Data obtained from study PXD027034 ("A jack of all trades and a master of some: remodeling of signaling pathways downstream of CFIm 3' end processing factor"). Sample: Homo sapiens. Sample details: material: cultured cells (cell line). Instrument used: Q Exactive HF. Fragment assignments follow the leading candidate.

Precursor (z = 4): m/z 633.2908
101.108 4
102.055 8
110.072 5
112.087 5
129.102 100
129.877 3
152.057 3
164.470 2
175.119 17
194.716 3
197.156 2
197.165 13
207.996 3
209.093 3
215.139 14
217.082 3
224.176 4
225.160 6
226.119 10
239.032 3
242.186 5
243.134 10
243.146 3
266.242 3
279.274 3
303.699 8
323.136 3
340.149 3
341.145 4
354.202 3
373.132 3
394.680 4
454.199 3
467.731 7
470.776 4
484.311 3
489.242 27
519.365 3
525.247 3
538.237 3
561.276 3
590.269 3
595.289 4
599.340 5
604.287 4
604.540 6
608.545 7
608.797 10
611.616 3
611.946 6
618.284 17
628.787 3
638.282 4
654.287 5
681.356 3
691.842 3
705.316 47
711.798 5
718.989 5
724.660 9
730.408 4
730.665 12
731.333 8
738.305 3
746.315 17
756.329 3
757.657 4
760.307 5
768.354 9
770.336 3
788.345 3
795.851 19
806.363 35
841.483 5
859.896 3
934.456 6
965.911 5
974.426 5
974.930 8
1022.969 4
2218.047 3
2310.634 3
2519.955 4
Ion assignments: -
Possible identities: unknown